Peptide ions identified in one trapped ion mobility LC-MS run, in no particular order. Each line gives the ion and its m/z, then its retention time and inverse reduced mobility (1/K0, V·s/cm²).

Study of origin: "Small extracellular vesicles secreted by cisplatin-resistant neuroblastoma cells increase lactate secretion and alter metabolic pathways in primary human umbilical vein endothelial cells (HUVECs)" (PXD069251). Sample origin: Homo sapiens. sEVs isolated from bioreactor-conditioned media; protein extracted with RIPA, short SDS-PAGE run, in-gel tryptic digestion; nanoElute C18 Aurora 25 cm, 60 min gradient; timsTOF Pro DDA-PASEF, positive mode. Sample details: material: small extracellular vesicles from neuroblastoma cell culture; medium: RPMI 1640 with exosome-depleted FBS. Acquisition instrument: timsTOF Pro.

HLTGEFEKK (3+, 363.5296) RT 9.1 min; 1/K0 = 0.710
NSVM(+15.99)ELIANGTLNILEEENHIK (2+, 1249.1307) RT 50.8 min; 1/K0 = 1.400
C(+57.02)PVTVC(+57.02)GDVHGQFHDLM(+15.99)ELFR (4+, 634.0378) RT 40.6 min; 1/K0 = 0.897
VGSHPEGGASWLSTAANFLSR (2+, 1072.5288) RT 46.6 min; 1/K0 = 1.213
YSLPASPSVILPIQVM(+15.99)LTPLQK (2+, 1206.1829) RT 55.8 min; 1/K0 = 1.309
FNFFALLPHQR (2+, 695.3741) RT 48.2 min; 1/K0 = 1.036
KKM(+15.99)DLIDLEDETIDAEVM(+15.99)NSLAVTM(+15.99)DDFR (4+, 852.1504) RT 53.5 min; 1/K0 = 1.023
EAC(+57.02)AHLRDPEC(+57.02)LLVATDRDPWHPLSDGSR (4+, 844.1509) RT 34.9 min; 1/K0 = 0.993
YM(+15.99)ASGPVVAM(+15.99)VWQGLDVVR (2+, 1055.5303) RT 48.8 min; 1/K0 = 1.195
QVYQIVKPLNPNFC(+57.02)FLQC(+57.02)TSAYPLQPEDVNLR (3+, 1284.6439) RT 51.0 min; 1/K0 = 1.143
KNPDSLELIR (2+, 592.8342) RT 21.4 min; 1/K0 = 0.898
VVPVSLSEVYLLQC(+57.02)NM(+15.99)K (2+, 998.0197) RT 45.0 min; 1/K0 = 1.265
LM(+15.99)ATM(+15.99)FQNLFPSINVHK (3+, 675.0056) RT 42.2 min; 1/K0 = 0.919
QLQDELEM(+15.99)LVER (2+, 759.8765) RT 43.8 min; 1/K0 = 1.050
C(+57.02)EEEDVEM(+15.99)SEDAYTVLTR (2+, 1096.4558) RT 32.8 min; 1/K0 = 1.184
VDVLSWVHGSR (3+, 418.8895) RT 34.1 min; 1/K0 = 0.772